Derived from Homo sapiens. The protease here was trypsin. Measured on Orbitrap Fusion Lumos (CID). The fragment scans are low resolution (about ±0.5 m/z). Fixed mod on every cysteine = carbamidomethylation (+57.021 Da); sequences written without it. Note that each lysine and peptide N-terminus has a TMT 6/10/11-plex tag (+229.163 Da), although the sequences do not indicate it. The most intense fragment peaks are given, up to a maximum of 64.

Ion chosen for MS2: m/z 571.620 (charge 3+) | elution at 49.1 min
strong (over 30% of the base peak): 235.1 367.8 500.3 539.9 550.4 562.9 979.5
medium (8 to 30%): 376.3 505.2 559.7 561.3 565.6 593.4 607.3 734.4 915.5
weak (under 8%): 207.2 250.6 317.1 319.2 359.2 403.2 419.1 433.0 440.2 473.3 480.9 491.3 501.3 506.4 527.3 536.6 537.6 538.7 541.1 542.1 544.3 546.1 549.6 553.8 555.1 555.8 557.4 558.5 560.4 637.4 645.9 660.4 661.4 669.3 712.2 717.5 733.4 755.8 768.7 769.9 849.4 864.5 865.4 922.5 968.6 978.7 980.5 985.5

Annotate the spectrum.
403.2 y3 +PMR, 500.3 y4 +P, 637.4 y5 +H, 734.4 y6 +P, 367.8 y6^2, 849.4 y7 +D, 527.3 y9^2 +GF, 561.3 b3 +SPM(+15.99), 660.4 b4 +V, 717.5 b5 +G, 864.5 b6 +F, 979.5 b7 +D, 607.3 b9^2 +PH, 769.9 b12^2 +PPM, 565.6 parent-H2O^3, 501.3 y4 13C, 661.4 b4 13C, 980.5 b7 13C

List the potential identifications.
SPM(+15.99)VGFDPHPPMR, 0.99

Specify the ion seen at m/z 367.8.
That peak, m/z 367.8, is y6^2: the last 6 residues (PHPPMR), charge 2+.